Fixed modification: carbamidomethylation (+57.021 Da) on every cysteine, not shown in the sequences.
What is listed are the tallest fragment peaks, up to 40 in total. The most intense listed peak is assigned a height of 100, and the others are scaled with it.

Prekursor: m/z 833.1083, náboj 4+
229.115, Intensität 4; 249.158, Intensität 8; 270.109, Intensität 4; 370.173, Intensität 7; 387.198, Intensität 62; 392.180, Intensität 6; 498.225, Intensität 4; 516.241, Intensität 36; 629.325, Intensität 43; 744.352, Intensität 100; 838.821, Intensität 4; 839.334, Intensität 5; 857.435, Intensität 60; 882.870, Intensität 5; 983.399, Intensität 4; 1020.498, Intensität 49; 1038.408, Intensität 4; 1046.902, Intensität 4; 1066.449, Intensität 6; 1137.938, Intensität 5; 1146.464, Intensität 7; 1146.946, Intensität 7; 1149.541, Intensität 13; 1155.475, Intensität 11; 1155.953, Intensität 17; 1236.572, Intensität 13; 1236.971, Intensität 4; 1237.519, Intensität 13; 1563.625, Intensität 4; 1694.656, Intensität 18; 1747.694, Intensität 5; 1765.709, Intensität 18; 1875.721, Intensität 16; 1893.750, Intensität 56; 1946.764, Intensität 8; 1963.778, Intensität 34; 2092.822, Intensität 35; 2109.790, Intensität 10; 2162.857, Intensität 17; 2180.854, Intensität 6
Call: AQPQSHSQSDGHTSDGGSEAESEYIDLEPDR (probable)
Calculated mass: 3328.3988 Da
Explained intensity: 75%
From protein: glucosamine-6-phosphate deaminase (SMACR_03835, A0A8S8ZHP8)
Residues: 372-402
Observed mass: 3328.404 Da
Labelled peaks: y3 +PDR (387.198); y4 +E (516.241); y5 +L (629.325); y6 +D (744.352); y7 +I (857.435); y8 +Y (1020.498); y9 +E (1149.541); y10 +S (1236.572); b10 (1066.449); b15 (1563.625); b17^2 +GG (839.334); b18^2 +S (882.870); b19 +E (1893.750); b22 +AES (2180.854); b23^2 +E (1155.475); y3-NH3 (370.173); y4-H2O (498.225); b18-NH3 (1747.694); b19-H2O (1875.721); b20-H2O (1946.764); b21-H2O^2 (1038.408); b22-H2O (2162.857); b23-H2O^2 (1146.464); b23-NH3^2 (1146.946); internal YID (392.180)

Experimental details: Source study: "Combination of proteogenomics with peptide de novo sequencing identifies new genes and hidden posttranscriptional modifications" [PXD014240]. The analysed material came from Sordaria macrospora. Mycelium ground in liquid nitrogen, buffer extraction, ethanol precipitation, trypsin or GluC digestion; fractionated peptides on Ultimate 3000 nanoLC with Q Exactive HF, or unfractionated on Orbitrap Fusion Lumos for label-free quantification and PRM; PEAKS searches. The sample: strain: R19027 (wild type); genotype: wild type; genome: PRJNA391581; material: mycelium; time: 7 days; medium: BMM liquid medium; method: trypsin digestion, pH 8. The peptides result from digestion with trypsin.